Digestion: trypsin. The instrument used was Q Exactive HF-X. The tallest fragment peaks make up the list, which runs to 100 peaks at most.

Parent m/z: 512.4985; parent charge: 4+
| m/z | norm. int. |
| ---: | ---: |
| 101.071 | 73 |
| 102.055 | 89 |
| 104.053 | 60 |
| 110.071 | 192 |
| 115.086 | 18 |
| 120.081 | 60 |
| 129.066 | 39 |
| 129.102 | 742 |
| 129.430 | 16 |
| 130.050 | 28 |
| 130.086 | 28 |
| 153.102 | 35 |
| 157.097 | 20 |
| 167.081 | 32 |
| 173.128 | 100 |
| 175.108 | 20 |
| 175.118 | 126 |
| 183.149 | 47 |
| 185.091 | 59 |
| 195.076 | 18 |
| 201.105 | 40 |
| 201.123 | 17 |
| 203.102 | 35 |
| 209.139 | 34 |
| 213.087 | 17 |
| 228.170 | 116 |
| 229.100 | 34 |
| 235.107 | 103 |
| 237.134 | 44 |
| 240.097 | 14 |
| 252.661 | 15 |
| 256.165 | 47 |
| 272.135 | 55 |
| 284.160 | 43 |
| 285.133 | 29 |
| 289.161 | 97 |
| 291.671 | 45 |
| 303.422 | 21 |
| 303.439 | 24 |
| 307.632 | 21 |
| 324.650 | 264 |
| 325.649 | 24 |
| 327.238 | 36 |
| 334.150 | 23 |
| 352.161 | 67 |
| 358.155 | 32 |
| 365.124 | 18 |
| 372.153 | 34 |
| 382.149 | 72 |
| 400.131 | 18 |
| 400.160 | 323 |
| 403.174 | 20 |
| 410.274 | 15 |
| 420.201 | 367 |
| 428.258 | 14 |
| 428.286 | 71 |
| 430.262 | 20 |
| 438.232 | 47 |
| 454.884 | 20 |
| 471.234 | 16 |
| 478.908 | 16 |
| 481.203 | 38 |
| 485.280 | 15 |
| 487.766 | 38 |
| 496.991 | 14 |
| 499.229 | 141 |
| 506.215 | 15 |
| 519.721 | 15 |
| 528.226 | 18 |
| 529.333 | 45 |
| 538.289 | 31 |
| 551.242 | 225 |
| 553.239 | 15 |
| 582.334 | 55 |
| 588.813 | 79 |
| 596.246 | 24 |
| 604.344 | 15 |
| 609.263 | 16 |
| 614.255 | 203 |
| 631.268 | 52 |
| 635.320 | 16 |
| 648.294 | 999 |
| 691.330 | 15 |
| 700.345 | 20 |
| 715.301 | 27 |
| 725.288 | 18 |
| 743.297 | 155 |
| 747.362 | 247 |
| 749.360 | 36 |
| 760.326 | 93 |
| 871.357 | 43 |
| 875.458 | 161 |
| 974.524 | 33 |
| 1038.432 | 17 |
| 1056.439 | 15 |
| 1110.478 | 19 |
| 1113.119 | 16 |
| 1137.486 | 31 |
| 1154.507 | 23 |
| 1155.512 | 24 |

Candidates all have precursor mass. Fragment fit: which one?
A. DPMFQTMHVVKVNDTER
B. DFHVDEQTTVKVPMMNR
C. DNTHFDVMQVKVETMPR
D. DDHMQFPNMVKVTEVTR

DFHVDEQTTVKVPMMNR, listed as B.

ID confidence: very high, 99%
Annotated peaks: 175.118 y1, 289.161 y2, 420.201 y3, 551.242 y4, 648.294 y5, 324.650 y5^2, 747.362 y6, 875.458 y7, 438.232 y7^2, 974.524 y8, 487.766 y8^2, 538.289 y9^2, 588.813 y10^2, 400.160 b3, 499.229 b4, 614.255 b5, 307.632 b5^2, 743.297 b6, 372.153 b6^2, 871.357 b7, 700.345 b12^2, 272.135 y2-17, 403.174 y3-17, 631.268 y5-17, 382.149 b3-18, 596.246 b5-18, 725.288 b6-18, 528.226 b9-18^2, 1154.507 b10-18, 235.107 a2, 471.234 a4, 715.301 a6, 173.128 internal TV-28, 175.108 internal TT-28, 185.091 internal TT-18, 201.105 internal PM-28, 201.123 internal TV, 203.102 internal TT, 209.139 internal HV-28, 228.170 internal VK, 229.100 internal PM, 237.134 internal HV, 285.133 internal FH, 327.238 internal VKV, 352.161 internal HVD, 428.286 internal TVKV, 430.262 internal TTVK, 481.203 internal HVDE, 101.071 Imm-Q, 102.055 Imm-E, 104.053 Imm-M, 110.071 Imm-H, 120.081 Imm-F, 1155.512 b10-18 M+1